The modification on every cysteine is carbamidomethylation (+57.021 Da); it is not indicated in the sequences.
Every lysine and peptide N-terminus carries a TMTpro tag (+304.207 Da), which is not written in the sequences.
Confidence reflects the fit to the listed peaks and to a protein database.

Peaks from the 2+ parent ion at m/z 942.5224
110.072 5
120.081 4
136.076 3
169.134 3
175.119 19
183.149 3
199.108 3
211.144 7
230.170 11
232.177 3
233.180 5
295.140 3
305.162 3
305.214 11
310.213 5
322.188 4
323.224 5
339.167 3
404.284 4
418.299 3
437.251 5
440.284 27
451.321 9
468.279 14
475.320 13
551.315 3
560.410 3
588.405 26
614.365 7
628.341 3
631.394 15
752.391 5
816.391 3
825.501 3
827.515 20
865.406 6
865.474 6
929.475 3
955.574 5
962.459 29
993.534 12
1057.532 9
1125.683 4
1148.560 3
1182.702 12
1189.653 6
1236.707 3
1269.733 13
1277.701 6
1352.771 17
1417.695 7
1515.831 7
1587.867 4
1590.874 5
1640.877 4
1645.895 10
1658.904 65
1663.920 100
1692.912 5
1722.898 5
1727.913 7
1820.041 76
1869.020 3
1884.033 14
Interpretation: YM[+15.9949]SGGLQPVPIVFR
Confidence in the match: 99%
Alternatives: nothing close
Modified residues: oxidation on M2
Formula: C81[13C]7H139N19[15N]2O22S
Precursor error: +0.1 ppm
Matched intensity: 35%
Cleavages seen: 10 of 13
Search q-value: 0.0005
Protein: Pyruvate dehydrogenase E1 component subunit beta, mitochondrial (PDHB, P11177)
Protein's organism: Homo sapiens
Precursor neutral mass: 1883.030 Da
Peptide ends: one end was not made by the enzyme
Peak identities: 120.081 = immonium F, 136.076 = immonium Y, 175.119 = y1, 305.162 = y2-NH3, 305.214 = whole tag, 310.213 = int. VPI, 322.188 = y2, 440.284 = a1, 468.279 = b1, 551.315 = b2-CH4SO, 614.365 = y5-NH3, 631.394 = y5, 752.391 = b5-CH4SO, 816.391 = b5, 827.515 = y7, 865.474 = b6-CH4SO, 929.475 = b6, 955.574 = y8, 993.534 = b7-CH4SO, 1057.532 = b7, 1125.683 = y10, 1182.702 = y11, 1189.653 = b9-CH4SO, 1269.733 = y12, 1352.771 = y13-CH4SO, 1692.912 = b13-NH3, 1884.033 = precursor

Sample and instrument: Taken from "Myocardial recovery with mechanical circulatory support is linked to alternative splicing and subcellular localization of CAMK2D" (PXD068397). The sample analysed here came from Homo sapiens. Digest: trypsin. Instrument used: Q Exactive HF-X. Peaks come from MaxQuant's processed lists, in which most multiply charged fragments are given as 1+.